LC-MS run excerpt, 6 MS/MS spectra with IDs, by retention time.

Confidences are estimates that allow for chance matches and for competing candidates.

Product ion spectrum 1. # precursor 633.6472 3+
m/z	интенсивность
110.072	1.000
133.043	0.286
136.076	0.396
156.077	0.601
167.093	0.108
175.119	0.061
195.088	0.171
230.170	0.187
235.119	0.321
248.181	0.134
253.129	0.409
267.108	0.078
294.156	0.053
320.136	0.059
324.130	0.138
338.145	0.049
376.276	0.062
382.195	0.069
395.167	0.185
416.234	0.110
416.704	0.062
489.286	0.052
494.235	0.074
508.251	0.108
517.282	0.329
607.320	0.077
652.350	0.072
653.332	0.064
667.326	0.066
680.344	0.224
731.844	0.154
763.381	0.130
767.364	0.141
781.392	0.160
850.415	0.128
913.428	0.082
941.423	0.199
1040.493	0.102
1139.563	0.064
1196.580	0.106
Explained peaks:
mz,ion
156.077,y1+ +H
253.129,y2+ +P
416.234,b2+ +(tmt)-GE
517.282,b3+ +T
680.344,b4+ +Y
781.392,b5+ +T
941.423,b6+ +C(cam)
1040.493,b7+ +V
1139.563,b8+ +V
1196.580,b9+ +G
667.326,b10++ +H
731.844,b11++ +E
767.364,b12++ +A
235.119,y2-H2O+
763.381,b5-H2O+
489.286,a3+
652.350,a4+
913.428,a6+
167.093,internal-GH-CO
195.088,internal-GH
267.108,internal-HE
294.156,internal-VGH
320.136,internal-HEA-H2O
324.130,internal-GHE
338.145,internal-HEA
395.167,internal-GHEA
110.072,imm(H)
133.043,imm(C(cam))
136.076,imm(Y)
230.170,whole tag
First choice: (tmt)-GETYTC(cam)VVGHEALPH
Chance of being right: 99%
Also possible: none in contention

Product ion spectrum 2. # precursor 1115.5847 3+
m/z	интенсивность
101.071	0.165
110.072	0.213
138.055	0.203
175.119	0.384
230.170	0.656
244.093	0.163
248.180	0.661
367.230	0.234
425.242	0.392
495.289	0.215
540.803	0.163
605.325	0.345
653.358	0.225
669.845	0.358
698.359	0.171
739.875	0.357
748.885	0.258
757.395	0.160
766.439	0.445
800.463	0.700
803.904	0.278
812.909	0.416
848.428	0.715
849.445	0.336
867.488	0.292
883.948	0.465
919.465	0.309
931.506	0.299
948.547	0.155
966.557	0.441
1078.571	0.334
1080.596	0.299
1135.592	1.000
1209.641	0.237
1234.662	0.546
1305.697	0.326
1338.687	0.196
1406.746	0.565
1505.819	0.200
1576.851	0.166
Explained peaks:
mz,ion
175.119,y1+ +R
800.463,y7+
931.506,y8+ +M
1078.571,y9+ +F
1135.592,y10+ +G
1234.662,y11+ +V
1305.697,y12+ +A
1406.746,y13+ +T
1505.819,y14+ +V
1576.851,y15+ +A
367.230,b1+ +(tmt)-H
495.289,b2+ +Q
653.358,b4+ +GT
766.439,b5+ +I
867.488,b6+ +T
966.557,b7+ +V
1080.596,b8+ +N
540.803,b8++
1209.641,b9+ +E
605.325,b9++
1338.687,b10+ +E
669.845,b10++
698.359,b11++ +G
748.885,b12++ +T
812.909,b13++ +Q
848.428,b14++ +A
883.948,b15++ +A
919.465,b16++ +A
425.242,b6-H2O++
948.547,b7-H2O+
739.875,b12-H2O++
803.904,b13-H2O++
244.093,internal-NE
101.071,imm(Q)
110.072,imm(H)
230.170,whole tag
First choice: (tmt)-HQGTITVNEEGTQAAAVTAVGFMPLSTQVR as its M+2 isotope
Chance of being right: 99%
Also possible: none in contention

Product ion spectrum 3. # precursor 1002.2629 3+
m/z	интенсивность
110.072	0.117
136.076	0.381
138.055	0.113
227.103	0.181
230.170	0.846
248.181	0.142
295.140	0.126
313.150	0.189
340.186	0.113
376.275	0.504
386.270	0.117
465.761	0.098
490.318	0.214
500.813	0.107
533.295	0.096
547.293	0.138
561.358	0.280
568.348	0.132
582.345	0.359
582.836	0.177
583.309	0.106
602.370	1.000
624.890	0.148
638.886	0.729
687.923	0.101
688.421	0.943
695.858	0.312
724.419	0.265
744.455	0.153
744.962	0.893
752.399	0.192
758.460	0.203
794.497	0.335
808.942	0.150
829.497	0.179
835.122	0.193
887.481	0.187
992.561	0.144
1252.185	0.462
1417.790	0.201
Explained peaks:
mz,ion
376.275,y1+ +K(tmt)
602.370,y3+ +PE
758.460,y5+ +GV
829.497,y6+ +A
992.561,y7+ +Y
1417.790,y11+
500.813,b5++
582.345,b6++ +Y
638.886,b7++ +L
688.421,b8++ +V
744.962,b9++ +L
794.497,b10++ +V
227.103,internal-PE
295.140,internal-PSQ-H2O
313.150,internal-PSQ
136.076,imm(Y)
230.170,whole tag
First choice: (tmt)-TSK(tmt)PQYLVLVPSQLYAGVPEK(tmt)
Chance of being right: 99%
Also possible: none in contention

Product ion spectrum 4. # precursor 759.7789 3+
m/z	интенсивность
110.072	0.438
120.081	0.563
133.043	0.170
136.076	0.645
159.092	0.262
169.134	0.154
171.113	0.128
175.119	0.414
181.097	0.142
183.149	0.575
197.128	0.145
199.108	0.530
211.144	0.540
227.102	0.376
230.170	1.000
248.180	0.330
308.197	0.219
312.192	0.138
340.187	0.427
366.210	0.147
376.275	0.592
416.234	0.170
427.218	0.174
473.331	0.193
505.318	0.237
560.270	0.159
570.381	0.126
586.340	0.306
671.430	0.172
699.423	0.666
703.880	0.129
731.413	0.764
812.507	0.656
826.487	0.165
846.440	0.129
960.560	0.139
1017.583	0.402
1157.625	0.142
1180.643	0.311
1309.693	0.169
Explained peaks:
mz,ion
376.275,y1+ +K(tmt)
505.318,y2+ +E
731.413,y4+ +PE
366.210,y4++
846.440,y5+ +D
1157.625,y8+ +PTL
416.234,b2+ +(tmt)-AD
586.340,b4+ +IG
699.423,b5+ +L
812.507,b6+ +L
671.430,a5+
308.197,internal-LPP
312.192,internal-LPT
427.218,internal-PTLD
230.170,whole tag
First choice: (tmt)-ADIGLLPPLPTLDPEEK(tmt) as its M+1 isotope
Chance of being right: 99%
Also possible: none in contention

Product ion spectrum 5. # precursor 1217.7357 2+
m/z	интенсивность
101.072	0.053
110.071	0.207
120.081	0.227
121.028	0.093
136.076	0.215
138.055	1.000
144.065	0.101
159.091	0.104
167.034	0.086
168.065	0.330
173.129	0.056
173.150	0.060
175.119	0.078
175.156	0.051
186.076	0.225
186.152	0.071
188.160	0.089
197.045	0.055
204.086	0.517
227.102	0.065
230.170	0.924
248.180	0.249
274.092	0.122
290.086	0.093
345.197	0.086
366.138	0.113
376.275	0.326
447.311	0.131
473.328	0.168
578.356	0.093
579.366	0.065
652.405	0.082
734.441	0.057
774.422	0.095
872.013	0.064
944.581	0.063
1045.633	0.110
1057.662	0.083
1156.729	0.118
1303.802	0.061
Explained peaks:
mz,ion
376.275,y1+ +K(tmt)
447.311,y2+ +A
578.356,y3+ +M
345.197,b1+ +(tmt)-D
944.581,b4+ +LK(tmt)E
1057.662,b5+ +L
1156.729,b6+ +V
1303.802,b7+ +F
652.405,b7++
872.013,b10++ +YYL
120.081,imm(F)
136.076,imm(Y)
230.170,whole tag
First choice: (tmt)-DLK(tmt)ELVFYYLIMAK(tmt) as its M+1 isotope
Chance of being right: 90%
Also possible: none in contention

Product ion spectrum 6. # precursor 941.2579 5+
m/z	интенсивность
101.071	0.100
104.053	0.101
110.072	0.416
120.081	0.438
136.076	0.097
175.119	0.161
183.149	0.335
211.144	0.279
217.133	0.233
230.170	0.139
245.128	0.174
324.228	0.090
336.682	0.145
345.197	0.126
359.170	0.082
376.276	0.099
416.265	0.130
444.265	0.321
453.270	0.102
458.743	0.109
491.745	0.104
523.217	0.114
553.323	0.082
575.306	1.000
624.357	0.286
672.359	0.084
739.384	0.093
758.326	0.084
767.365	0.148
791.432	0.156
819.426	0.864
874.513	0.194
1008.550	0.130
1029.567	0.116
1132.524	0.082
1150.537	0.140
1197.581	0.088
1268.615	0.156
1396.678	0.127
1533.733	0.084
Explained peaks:
mz,ion
175.119,y1+ +R
416.265,y3+ +LQ
553.323,y4+ +H
624.357,y5+ +A
739.384,y6+ +D
1197.581,y10+
1268.615,y11+ +A
1396.678,y12+ +Q
1533.733,y13+ +H
767.365,y13++
1150.537,y19++
345.197,b1+ +(tmt)-N(deam)
444.265,b2+ +V
575.306,b3+ +M
672.359,b4+ +P
819.426,b5+ +F
1029.567,b7+ +PL
791.432,a5+
183.149,internal-PL-CO
211.144,internal-PL
217.133,internal-PF-CO
245.128,internal-PF
324.228,internal-PLL
359.170,internal-PFN
453.270,internal-PLLE
523.217,internal-PFYD
758.326,internal-PFNFHD
101.071,imm(Q)
104.053,imm(M)
110.072,imm(H)
120.081,imm(F)
136.076,imm(Y)
230.170,whole tag
First choice: (tmt)-N(deam)VMPFPLLEPFNFHDVFQPFYDMIHQAQQAMDAHLQR
Chance of being right: 90%
Also possible: none in contention

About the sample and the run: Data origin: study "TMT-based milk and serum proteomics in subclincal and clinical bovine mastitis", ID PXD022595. The sample was taken from Bos taurus. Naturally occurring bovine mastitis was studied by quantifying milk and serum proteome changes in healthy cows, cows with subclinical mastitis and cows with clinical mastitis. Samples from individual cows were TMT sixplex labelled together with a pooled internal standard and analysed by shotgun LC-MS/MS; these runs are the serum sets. The proteins were cleaved with trypsin. MS/MS acquired on Q Exactive.